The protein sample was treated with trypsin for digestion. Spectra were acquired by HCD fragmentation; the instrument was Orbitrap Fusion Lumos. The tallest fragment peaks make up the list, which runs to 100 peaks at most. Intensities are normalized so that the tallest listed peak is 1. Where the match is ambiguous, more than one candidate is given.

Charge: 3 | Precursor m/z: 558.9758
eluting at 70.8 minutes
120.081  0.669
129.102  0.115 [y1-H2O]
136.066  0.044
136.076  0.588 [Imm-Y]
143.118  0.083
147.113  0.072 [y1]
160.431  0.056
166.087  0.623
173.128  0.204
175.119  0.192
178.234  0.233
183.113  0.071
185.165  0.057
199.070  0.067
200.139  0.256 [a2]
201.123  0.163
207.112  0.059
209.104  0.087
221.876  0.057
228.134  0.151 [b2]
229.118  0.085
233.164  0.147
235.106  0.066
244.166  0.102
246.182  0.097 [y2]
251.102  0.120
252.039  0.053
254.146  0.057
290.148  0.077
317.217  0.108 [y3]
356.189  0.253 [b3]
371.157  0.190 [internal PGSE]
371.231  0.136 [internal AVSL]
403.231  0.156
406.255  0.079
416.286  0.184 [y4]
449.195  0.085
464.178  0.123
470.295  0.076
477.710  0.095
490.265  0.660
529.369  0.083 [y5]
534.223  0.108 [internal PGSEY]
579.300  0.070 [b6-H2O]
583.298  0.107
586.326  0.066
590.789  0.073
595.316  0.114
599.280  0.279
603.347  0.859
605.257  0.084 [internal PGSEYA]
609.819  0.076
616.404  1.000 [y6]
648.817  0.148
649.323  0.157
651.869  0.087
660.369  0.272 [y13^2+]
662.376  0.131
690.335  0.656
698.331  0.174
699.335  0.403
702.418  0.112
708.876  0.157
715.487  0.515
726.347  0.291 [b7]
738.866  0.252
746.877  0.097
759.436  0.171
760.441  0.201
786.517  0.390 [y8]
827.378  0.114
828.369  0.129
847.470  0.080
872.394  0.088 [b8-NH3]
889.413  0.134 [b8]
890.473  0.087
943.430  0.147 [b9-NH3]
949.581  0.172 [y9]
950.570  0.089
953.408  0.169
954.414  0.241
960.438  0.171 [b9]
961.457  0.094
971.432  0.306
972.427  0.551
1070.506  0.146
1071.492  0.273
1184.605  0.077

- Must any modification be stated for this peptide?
  Modifications to report: none.

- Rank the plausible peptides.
  NLQPGSEYAVSLVAVK, secure, 99%
Likely also present: AHFNLDESGVLSLDR [z=3] - y1 175.119, b2 209.104, y2 290.148, y3 403.231, y4 490.265, b5 583.298, y5 603.347, b6 698.331, y6 702.418, y7 759.436